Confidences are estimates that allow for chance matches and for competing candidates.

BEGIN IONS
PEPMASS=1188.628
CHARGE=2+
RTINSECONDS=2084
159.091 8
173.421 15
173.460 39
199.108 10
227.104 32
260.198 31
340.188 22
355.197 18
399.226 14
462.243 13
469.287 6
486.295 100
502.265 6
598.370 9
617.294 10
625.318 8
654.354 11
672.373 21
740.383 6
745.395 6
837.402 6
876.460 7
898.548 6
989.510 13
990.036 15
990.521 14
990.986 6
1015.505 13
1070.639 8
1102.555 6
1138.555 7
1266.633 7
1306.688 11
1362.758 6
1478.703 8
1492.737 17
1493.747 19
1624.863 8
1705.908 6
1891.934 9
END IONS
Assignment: LGLDPEKFN(deam)GYKDLLWPELK
Reliability: 85%
Alternative assignments: something unlisted (prob. 15%)
Elemental formula: C113H170N24O32
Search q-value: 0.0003
Protein match: ABC transporter, solute-binding protein (HMPREF0397_0709, D5RBX4)
Residues: 151-170
Order taken from the database: L1-D4, P5-E6, K7-N9, G10-D13, P17-E18, L19-K20
Ions assigned: Imm-W (159.091), int. PE-28 (199.108), int. PE (227.104), y2 (260.198), int. PEL (340.188), int. PEK (355.197), b4 (399.226), y4 (486.295), int. PEKF (502.265), int. PEKFN(deam) (617.294), b6 (625.318), y5-18 (654.354), y5 (672.373), y14(2+) (876.460), y7 (898.548), y16(2+) (989.510), b9 (1015.505), b13 (1478.703)

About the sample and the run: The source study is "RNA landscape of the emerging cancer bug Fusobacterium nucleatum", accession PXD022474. Species of origin: Fusobacterium nucleatum subsp. nucleatum ATCC 23726. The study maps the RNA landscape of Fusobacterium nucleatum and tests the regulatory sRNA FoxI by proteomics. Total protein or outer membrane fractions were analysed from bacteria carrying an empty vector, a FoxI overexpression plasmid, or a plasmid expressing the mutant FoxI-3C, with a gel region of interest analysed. Proteins alkylated, acetone precipitated and trypsin digested; peptides desalted and analysed by nano LC-MS/MS on an Orbitrap Fusion with PicoView ion source. The sample: strain: ATCC 23726. The proteins had been digested by trypsin. Acquisition: HCD on Orbitrap Fusion.